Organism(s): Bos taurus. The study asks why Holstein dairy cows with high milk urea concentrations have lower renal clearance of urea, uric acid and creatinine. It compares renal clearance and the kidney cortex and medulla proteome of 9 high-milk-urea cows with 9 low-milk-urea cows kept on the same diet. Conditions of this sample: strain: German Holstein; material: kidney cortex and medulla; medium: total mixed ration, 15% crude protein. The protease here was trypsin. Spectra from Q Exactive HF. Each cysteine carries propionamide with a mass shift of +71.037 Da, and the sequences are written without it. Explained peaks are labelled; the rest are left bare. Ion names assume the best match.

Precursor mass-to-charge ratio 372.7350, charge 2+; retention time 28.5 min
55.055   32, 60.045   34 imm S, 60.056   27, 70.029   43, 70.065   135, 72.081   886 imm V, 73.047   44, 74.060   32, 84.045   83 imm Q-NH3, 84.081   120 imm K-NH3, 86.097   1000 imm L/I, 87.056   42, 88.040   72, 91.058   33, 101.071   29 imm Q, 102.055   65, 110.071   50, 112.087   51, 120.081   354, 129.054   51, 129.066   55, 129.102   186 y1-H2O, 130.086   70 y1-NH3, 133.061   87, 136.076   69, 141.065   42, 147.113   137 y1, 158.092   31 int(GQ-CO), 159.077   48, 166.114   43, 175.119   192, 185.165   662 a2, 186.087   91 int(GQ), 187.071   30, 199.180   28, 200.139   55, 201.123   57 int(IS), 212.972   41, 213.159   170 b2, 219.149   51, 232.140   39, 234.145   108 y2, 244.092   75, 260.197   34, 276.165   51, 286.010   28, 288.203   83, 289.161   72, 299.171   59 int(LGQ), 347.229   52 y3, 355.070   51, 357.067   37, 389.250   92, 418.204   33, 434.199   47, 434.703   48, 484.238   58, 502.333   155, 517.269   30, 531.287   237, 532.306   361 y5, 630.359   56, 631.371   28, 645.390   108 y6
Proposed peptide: VLGQISK (0.95)
Modified residues: none | Elemental formula: C33H61N9O10 | Precursor error: +1.8 ppm | Intensity explained: 58%